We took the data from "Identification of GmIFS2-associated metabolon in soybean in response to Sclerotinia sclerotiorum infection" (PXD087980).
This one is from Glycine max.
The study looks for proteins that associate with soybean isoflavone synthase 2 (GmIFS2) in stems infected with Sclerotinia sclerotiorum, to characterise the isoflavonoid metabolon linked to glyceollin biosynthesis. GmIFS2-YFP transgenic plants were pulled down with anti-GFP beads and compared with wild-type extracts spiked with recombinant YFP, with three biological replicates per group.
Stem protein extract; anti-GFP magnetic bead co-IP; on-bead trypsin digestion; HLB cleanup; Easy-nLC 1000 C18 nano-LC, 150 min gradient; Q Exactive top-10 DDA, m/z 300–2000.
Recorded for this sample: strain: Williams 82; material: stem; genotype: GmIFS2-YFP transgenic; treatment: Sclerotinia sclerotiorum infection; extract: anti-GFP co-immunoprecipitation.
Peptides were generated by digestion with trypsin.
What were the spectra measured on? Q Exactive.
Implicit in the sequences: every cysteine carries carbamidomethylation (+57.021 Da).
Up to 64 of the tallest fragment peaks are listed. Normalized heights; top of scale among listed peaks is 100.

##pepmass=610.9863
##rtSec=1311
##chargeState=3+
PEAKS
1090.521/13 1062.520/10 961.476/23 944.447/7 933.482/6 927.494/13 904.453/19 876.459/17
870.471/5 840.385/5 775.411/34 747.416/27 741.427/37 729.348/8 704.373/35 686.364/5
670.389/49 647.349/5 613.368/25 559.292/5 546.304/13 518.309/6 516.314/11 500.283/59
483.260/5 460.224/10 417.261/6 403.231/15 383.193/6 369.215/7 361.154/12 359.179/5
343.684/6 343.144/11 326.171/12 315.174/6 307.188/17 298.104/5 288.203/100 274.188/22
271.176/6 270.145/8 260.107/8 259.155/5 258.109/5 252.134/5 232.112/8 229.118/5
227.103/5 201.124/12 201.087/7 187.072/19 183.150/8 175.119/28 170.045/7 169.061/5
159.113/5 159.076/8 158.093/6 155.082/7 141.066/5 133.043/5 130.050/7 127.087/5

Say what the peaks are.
[(127.087, "int. GP-CO"), (141.066, "int. TG-H2O"), (155.082, "int. GP"), (158.093, "y1-NH3"), (159.076, "int. TG"), (169.061, "int. EG-H2O"), (175.119, "y1"), (187.072, "int. EG"), (201.087, "int. AE"), (201.124, "int. LD-CO"), (229.118, "int. LD"), (258.109, "int. GAE"), (271.176, "y2-NH3"), (288.203, "y2"), (307.188, "y5(2+)"), (315.174, "b5-H2O(2+)"), (326.171, "int. PLD"), (343.684, "b6-H2O(2+)"), (383.193, "int. GPLD"), (403.231, "y3"), (417.261, "b3"), (516.314, "y4"), (518.309, "a4"), (546.304, "b4"), (613.368, "y5"), (647.349, "b5"), (670.389, "y6"), (686.364, "b6-H2O"), (704.373, "b6"), (741.427, "y7"), (747.416, "a7"), (775.411, "b7"), (870.471, "y8"), (876.459, "a8"), (904.453, "b8"), (927.494, "y9"), (933.482, "a9"), (944.447, "b9-NH3"), (961.476, "b9"), (1062.520, "a10"), (1090.521, "b10")]

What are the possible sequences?
RFLETGAEGEAGPLDLR, probability 99%